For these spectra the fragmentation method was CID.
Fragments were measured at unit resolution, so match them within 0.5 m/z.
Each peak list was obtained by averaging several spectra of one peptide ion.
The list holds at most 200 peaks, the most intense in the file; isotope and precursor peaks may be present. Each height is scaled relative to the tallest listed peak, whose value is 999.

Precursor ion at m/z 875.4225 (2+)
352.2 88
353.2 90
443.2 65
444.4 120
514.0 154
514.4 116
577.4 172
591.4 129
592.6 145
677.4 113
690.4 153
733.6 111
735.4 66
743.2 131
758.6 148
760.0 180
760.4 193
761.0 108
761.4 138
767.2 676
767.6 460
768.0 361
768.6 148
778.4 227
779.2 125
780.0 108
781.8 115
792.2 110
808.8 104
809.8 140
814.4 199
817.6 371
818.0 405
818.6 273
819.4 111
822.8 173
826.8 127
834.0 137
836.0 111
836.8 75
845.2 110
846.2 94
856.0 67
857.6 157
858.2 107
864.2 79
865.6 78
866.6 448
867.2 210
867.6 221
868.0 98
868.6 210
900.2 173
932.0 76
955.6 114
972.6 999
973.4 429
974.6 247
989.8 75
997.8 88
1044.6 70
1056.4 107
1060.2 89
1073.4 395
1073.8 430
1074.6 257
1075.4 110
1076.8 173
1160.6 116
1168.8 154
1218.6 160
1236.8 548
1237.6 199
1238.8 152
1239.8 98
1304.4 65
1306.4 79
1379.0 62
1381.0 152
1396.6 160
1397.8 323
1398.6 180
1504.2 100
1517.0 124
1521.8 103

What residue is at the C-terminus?
Residue: arginine (R).

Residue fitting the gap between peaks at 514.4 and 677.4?
The difference is 163.0, which corresponds to tyrosine (Y), residue mass 163.1.

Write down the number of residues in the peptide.
The peptide is 15 residues long.

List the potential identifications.
#1 DTHC(+57.02)YTPNAVFIVGR (confidence 0.99)

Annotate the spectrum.
444.4 y4; 514.4 b4; 591.4 y5; 677.4 b5; 690.4 y6; 760.4 b6-H2O; 767.6 y13^2; 778.4 b6; 818.0 y14^2; 866.6 p-H2O^2; 955.6 y9-NH3; 972.6 y9; 973.4 y9 13C; 1073.8 y10; 1236.8 y11; 1379.0 y12-H2O

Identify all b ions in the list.
b4, b5 and b6.

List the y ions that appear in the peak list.
y4, y5, y6, y9, y10, y11, y13 and y14.

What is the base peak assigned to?
Ion y9 is the peak at m/z 972.6: the last 9 residues (PNAVFIVGR), charge 1+.

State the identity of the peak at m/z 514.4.
Assignment for m/z 514.4: b4, i.e. the first 4 residues (DTHC), charge 1+.